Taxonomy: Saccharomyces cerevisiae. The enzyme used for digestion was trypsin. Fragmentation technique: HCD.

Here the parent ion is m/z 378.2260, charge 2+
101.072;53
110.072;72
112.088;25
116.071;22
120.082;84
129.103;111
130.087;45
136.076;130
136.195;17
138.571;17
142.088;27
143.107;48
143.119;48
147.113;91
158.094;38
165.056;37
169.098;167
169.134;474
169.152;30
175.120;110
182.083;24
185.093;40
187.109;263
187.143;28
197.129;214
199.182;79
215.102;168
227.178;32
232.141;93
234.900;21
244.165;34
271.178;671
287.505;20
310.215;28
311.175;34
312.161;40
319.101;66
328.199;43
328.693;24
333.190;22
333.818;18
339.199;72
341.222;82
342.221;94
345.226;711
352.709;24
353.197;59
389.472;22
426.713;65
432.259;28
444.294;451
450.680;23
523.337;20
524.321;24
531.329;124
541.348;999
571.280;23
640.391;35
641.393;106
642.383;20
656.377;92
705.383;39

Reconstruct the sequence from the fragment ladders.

At charge 2+, a precursor m/z of 378.2260 gives a neutral mass of 754.437 Da.

We read the y series from the C-terminus, starting from water plus a proton (19.018):
y1 175.120: +156.102 = R
y2 232.141: +57.021 = G
y3 345.226: +113.085 = L/I
y4 444.294: +99.068 = V
y5 541.348: +97.054 = P
y6 656.377: +115.029 = D
Intact peptide (MH+) less the final y ion: 99.07 = V

b series, N-terminal end first, starting from the mass of a proton (1.007):
b2 215.102: +214.095 = perhaps D + V (order unknown)
b3 312.161: +97.059 = P

The matched sequence, VDPVLGR, has a theoretical mass of 754.434 Da. Telling L from I takes more than these masses.

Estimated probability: 99%
Fragment assignments:
- 175.120: y1+
- 232.141: y2+
- 345.226: y3+
- 444.294: y4+
- 541.348: y5+
- 271.178: y5++
- 656.377: y6+
- 328.693: y6++
- 215.102: b2+
- 312.161: b3+
- 158.094: y1-NH3+
- 328.199: y3-NH3+
- 524.321: y5-NH3+
- 187.109: a2+
- 169.134: internal PV-CO
- 197.129: internal PV
- 310.215: internal PVL
- 112.088: immonium R-NH3